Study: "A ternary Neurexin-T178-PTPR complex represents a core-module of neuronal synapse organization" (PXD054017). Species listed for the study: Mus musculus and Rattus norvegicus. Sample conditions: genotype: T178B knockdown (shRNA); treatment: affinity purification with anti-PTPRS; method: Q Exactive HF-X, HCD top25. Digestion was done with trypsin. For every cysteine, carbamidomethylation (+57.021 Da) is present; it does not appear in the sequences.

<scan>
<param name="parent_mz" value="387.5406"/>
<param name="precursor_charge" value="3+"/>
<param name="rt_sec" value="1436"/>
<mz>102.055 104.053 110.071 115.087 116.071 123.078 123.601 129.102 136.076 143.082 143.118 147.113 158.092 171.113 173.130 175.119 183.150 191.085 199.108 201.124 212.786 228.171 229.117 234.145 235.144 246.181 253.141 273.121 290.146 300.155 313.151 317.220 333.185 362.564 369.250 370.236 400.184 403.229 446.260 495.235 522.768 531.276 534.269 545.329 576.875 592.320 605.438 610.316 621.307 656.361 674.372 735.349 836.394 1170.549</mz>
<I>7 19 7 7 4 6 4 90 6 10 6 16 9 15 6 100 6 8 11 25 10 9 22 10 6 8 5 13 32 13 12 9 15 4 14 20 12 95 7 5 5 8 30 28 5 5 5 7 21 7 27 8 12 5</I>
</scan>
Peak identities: 175.119 = y(1), 290.146 = y(2), 403.229 = y(3), 534.269 = y(4), 621.307 = y(5), 735.349 = y(6), 836.394 = y(7), 531.276 = y(9)²⁺, 228.171 = b(2), 158.092 = y(1)-NH3, 273.121 = y(2)-NH3, 522.768 = y(9)-NH3²⁺, 610.316 = b(6)-NH3, 171.113 = internal PT-CO, 199.108 = internal PT, 201.124 = internal ID-CO, 229.117 = internal ID, 313.151 = internal PTN, 400.184 = internal PTNS, 104.053 = imm(M)
Peptide call: VKPTNSMIDR
Confidence: 0.99
Not ruled out: none close
Modifications: none
Calculated mass: 1159.6019 Da
Precursor error: -1.7 ppm
Matched intensity: 54%
Bonds covered: 9 of 9
Precursor neutral mass: 1159.600 Da